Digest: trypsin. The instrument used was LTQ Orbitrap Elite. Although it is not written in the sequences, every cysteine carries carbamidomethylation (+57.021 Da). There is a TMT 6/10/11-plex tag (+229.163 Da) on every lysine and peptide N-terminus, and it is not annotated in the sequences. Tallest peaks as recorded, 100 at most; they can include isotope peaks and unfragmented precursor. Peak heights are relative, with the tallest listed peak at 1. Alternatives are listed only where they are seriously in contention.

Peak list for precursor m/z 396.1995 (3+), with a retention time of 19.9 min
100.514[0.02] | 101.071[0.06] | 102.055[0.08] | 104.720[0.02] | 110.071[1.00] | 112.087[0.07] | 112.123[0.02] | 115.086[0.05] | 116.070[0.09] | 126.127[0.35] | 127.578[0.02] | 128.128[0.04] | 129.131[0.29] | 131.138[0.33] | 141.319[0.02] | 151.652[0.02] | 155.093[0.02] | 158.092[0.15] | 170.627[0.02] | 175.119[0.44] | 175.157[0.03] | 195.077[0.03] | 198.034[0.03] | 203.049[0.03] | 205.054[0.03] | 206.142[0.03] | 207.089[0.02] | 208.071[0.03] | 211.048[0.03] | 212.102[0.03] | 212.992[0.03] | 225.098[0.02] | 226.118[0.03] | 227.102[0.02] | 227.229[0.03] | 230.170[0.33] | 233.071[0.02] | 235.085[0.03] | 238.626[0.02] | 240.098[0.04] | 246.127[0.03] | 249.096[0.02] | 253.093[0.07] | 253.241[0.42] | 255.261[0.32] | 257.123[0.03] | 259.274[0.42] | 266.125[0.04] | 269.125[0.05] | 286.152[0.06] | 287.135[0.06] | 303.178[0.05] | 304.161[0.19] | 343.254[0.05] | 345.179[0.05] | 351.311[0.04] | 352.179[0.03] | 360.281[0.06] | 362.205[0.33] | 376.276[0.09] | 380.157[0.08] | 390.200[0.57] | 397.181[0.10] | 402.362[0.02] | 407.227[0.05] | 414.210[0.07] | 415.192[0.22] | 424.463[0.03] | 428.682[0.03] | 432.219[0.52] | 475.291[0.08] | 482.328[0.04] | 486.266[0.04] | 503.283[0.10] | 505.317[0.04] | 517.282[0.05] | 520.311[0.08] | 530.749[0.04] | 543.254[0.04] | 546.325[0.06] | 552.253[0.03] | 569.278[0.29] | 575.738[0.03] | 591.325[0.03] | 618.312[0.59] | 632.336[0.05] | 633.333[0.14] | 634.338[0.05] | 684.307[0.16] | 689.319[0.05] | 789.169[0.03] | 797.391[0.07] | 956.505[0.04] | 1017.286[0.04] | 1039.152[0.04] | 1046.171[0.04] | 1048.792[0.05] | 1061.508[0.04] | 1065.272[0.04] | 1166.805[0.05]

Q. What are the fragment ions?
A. 175.119 [y1 +R], 304.161 [y2 +E], 432.219 [y3 +Q], 569.278 [y4 +H], 684.307 [y5 +D], 797.391 [y6 +I], 390.200 [b1 +C], 503.283 [b2 +I], 618.312 [b3 +D], 158.092 [y1-NH3], 286.152 [y2-H2O], 287.135 [y2-NH3], 414.210 [y3-H2O], 415.192 [y3-NH3], 552.253 [y4-NH3], 362.205 [a1], 475.291 [a2], 225.098 [int. DH-CO], 253.093 [int. DH], 266.125 [int. HQ], 101.071 [imm(Q)], 102.055 [imm(E)], 110.071 [imm(H)], 112.087 [imm(R-NH3)], 230.170 [whole tag], 126.127 [tag reporter], 128.128 [tag reporter], 129.131 [tag reporter], 131.138 [tag reporter]

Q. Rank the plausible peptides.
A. CIDHQER
Chance of being right: 0.99

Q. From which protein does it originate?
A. Uncharacterized protein (MGAL_10B085029, A0A8B6CNI5), residues 10 to 16.